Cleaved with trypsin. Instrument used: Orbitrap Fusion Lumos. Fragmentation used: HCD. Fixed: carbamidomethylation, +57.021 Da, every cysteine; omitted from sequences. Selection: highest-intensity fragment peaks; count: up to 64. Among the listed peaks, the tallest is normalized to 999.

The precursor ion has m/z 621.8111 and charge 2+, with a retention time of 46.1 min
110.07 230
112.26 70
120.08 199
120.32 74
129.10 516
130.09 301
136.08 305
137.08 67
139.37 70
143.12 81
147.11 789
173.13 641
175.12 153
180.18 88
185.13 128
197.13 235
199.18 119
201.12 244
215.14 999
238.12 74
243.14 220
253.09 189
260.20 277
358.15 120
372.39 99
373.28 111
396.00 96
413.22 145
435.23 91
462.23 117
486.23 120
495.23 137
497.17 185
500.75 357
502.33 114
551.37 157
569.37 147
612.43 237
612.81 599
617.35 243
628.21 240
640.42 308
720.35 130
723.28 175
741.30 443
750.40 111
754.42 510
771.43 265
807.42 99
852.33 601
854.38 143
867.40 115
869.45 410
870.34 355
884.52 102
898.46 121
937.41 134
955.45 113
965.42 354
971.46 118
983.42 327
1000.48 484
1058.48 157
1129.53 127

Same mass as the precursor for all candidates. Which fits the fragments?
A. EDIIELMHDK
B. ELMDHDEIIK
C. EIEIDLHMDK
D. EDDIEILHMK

B (ELMDHDEIIK).

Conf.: 0.99
Assigned peaks: {"imm(H)": 110.07, "y1-H2O": 129.10, "y1-NH3": 130.09, "y1": 147.11, "a2": 215.14, "b2": 243.14, "int. DH": 253.09, "y2": 260.20, "y3": 373.28, "int. HDEI": 495.23, "int. DHDE": 497.17, "y8²⁺": 500.75, "y4": 502.33, "precursor-H2O²⁺": 612.81, "b6-H2O": 723.28, "b6": 741.30, "y6": 754.42, "b7-H2O": 852.33, "y7": 869.45, "b7": 870.34, "b8-H2O": 965.42, "b8": 983.42, "y8": 1000.48}